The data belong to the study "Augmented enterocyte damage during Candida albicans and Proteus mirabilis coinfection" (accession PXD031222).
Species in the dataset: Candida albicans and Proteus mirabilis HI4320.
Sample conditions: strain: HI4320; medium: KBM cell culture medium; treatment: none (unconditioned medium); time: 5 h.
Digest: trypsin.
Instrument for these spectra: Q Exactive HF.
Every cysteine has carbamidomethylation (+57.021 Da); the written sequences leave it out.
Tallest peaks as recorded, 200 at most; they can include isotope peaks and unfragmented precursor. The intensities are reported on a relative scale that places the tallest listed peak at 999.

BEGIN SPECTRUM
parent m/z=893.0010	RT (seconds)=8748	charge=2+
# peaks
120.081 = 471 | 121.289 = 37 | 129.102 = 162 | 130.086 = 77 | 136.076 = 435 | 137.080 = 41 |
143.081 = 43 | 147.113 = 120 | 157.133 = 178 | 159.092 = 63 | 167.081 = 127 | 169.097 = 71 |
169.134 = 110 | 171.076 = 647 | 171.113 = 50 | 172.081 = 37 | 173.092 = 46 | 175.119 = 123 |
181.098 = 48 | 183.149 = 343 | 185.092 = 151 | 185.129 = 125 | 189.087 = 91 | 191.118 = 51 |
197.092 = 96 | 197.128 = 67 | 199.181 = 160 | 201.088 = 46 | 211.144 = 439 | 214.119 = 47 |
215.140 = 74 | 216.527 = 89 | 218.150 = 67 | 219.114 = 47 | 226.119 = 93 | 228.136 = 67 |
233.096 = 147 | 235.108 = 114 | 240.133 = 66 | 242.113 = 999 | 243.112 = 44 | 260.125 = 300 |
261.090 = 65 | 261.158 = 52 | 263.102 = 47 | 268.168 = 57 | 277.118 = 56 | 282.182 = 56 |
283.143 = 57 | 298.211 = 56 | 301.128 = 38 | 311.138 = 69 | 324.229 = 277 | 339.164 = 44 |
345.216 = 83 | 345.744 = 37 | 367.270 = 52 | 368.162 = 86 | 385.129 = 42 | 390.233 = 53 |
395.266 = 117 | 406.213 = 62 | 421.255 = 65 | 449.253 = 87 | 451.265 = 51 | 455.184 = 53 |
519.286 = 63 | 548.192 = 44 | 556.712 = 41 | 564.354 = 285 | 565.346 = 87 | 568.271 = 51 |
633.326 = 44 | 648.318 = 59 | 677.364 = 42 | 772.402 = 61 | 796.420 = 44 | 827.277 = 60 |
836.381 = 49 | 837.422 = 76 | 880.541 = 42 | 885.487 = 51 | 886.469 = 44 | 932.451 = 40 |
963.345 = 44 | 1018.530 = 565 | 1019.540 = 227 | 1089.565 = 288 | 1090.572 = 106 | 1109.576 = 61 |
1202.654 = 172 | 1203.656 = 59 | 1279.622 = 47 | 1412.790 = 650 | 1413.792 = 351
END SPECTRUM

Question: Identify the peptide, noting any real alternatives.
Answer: {"STAIPLLAPNQDIYLR": "99%"}

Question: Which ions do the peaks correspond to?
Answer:
* 242.113 = b3-H2O
* 1412.790 = y12
* 171.076 = b2-H2O
* 1018.530 = y8
* 211.144 = IP internal
* 136.076 = imm Y
* 1413.792 = y12 isotope
* 183.149 = IP-CO internal
* 260.125 = b3
* 1089.565 = y9
* 564.354 = y4
* 324.229 = IPL internal
* 1019.540 = y8 isotope
* 157.133 = AI-CO internal
* 1202.654 = y10
* 185.129 = AI internal
* 175.119 = y1
* 395.266 = AIPL internal
* 1090.572 = y9 isotope
* 189.087 = b2
* 169.097 = AP internal
* 1203.656 = y10 isotope
* 283.143 = APN internal
* 298.211 = LLA internal
* 282.182 = AIP internal
* 568.271 = PNQDI internal
* 451.265 = y3
* 173.092 = TA internal
* 137.080 = imm Y isotope
* 172.081 = b2-H2O isotope

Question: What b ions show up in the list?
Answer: b2 and b3.